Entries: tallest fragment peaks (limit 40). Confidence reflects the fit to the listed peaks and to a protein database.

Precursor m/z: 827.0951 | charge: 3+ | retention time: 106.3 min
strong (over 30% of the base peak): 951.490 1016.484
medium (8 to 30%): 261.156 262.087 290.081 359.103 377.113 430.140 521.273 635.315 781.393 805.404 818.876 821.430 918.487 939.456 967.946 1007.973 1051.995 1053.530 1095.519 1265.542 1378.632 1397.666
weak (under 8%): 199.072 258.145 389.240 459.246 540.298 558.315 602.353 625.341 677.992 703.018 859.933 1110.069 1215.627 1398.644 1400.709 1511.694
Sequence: LRC(+57.02)VFELPAENAKPHDVEINK (prob. 90%)
PTMs: carbamidomethylation on C3 | Matched intensity: 25% | Backbone bonds with an ion: 8 of 20 | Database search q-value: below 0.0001 | Neutral mass: 2478.263 Da | Residues the ladder does not order: L1-E6, P8-E10, N11-A12, P14-D16, V17-E18, N20-K21
Interpreted peaks: 951.490 y8, 918.487 b7, 805.404 b6, 261.156 y2, 821.430 precursor-NH3+++, 1053.530 b18++, 1400.709 b12, 1215.627 b10, 1110.069 b19++, 540.298 y9++, 602.353 y5

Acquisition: Derived from Mus musculus. Experimental condition: material: primary hepatocytes; genotype: liver-specific Cluh knockout. Proteolysis: trypsin. Fragment spectra were generated by HCD and measured on Q Exactive.